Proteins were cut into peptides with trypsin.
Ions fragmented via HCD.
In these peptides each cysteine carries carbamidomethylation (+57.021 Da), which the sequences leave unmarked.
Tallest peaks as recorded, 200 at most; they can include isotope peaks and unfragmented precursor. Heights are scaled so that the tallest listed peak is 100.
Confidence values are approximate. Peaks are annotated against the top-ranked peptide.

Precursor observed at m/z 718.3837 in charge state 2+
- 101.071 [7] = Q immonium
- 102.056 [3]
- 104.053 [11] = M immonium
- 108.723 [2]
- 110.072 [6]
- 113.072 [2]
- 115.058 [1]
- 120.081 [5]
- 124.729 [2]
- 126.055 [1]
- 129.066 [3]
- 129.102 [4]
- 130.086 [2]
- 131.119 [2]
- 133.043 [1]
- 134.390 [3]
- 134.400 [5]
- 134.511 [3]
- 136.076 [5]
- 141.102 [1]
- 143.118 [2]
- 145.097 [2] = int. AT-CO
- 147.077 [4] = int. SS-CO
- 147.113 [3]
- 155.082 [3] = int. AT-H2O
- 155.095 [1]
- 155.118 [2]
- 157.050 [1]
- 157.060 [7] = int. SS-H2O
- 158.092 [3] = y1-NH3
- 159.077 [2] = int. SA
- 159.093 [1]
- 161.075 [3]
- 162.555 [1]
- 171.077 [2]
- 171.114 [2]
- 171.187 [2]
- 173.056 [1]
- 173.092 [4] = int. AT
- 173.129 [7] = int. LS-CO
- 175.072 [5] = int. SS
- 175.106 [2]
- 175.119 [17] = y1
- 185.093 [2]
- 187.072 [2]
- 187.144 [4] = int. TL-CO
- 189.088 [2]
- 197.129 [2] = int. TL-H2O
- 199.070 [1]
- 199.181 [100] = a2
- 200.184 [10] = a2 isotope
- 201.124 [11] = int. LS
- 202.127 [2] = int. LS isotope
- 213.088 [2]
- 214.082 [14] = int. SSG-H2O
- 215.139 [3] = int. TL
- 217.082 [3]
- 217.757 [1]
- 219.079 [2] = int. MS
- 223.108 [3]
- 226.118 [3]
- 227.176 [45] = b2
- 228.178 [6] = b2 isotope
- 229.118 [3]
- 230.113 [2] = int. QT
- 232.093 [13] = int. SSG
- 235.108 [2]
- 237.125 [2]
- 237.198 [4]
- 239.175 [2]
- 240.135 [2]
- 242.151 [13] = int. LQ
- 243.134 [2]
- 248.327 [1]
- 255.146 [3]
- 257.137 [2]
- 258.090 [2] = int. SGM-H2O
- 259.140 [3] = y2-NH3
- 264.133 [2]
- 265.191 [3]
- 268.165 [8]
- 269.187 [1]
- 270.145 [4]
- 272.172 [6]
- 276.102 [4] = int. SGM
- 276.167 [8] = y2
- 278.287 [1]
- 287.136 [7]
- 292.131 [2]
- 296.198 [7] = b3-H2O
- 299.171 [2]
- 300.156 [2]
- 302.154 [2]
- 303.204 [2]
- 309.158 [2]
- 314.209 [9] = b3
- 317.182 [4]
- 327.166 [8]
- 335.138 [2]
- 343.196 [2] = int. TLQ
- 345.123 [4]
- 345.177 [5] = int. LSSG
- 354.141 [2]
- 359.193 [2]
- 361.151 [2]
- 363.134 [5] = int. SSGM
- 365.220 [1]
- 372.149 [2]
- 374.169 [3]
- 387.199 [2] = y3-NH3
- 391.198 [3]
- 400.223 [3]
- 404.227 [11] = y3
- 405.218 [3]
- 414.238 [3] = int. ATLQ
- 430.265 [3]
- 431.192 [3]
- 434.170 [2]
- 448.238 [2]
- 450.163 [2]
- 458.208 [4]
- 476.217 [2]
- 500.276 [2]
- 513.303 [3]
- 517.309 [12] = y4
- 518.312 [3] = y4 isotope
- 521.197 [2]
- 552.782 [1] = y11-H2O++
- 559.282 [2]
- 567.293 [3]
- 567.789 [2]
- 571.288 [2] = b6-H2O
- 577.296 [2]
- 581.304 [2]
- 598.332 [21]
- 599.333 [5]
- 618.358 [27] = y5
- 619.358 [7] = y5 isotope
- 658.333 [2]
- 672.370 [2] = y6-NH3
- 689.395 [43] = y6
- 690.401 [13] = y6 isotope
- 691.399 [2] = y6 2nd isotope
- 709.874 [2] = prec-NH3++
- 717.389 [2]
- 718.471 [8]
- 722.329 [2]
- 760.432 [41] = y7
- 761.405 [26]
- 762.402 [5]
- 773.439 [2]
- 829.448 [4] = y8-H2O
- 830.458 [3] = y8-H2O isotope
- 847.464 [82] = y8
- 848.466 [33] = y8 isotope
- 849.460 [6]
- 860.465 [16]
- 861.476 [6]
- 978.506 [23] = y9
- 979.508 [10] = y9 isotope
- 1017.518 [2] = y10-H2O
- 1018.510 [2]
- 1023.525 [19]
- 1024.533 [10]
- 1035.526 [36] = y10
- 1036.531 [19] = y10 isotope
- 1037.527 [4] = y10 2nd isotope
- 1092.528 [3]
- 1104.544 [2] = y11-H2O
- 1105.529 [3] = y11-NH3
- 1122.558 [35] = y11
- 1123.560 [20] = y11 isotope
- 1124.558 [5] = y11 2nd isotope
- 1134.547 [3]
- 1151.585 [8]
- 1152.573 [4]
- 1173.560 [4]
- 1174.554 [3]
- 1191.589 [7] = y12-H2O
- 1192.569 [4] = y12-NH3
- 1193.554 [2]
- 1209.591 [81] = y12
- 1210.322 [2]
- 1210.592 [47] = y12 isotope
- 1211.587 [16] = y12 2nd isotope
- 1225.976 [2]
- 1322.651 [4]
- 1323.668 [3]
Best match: LLSSGMSAATLQTR
Confidence: 99%
Modifications: none
Calculated monoisotopic mass: 1434.7501 Da
Explained intensity: 70%
Backbone bonds with an ion: 12 of 13
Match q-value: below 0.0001
Order taken from the database: none